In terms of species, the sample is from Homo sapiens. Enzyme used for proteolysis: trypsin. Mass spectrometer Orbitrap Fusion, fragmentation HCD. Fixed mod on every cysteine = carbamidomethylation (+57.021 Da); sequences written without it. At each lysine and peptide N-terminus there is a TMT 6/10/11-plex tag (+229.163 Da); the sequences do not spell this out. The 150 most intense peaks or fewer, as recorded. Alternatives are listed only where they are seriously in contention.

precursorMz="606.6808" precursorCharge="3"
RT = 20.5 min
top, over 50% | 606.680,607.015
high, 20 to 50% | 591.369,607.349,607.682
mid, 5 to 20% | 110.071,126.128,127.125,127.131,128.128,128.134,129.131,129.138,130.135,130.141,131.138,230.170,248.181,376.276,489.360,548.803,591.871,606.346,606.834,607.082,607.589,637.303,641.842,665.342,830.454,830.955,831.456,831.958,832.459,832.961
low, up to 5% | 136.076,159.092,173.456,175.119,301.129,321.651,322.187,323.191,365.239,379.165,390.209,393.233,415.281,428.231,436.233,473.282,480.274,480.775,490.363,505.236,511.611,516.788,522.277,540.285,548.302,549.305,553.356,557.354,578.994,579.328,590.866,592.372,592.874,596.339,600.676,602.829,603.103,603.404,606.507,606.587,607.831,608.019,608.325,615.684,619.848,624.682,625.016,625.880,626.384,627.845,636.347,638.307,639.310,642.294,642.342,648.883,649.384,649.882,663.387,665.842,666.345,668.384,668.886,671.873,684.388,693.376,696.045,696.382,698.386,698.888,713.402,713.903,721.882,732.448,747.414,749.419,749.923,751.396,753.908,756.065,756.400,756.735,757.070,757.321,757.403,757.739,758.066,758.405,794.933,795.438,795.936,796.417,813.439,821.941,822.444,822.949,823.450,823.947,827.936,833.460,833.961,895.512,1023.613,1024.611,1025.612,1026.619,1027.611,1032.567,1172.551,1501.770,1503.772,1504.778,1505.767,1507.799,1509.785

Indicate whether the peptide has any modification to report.
Yes, the peptide is modified: deamidation on N3.

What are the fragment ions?
607.015 -> p³⁺ isotope, 606.680 -> p³⁺, 607.349 -> p³⁺ 2nd isotope, 607.682 -> p³⁺ 3rd isotope, 591.369 -> y6²⁺, 637.303 -> b3, 591.871 -> y6²⁺ isotope, 129.131 -> reporter ion, 131.138 -> reporter ion, 129.138 -> reporter ion, 127.125 -> reporter ion, 130.135 -> reporter ion, 230.170 -> whole tag, 128.134 -> reporter ion, 128.128 -> reporter ion, 130.141 -> reporter ion, 665.342 -> b7²⁺, 127.131 -> reporter ion, 489.360 -> y2, 126.128 -> reporter ion, 376.276 -> y1, 665.842 -> b7²⁺ isotope, 638.307 -> b3 isotope, 592.372 -> y6²⁺ 2nd isotope, 648.883 -> y7²⁺, 713.402 -> y8²⁺, 522.277 -> b2, 365.239 -> a1, 666.345 -> b7²⁺ 2nd isotope, 490.363 -> y2 isotope, 713.903 -> y8²⁺ isotope, 393.233 -> b1, 649.384 -> y7²⁺ isotope, 693.376 -> int N[Deamidated]GKY, 136.076 -> Imm-Y, 600.676 -> p-H2O³⁺, 592.874 -> y6²⁺ 3rd isotope, 639.310 -> b3 2nd isotope, 721.882 -> b8²⁺, 649.882 -> y7²⁺ 2nd isotope

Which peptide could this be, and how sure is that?
YEN[Deamidated]GKYDIK
Estimated confidence: 99%

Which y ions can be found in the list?
y1, y2, y6, y7 and y8.

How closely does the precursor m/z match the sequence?
The calculated m/z equals 606.6799; accordingly, the error equals +1.4 ppm.

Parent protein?
Maltose/maltodextrin-binding periplasmic protein (malE, P0AEX9, Escherichia coli), residues 197 to 205.

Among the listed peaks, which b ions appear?
b1, b2, b3, b7 and b8.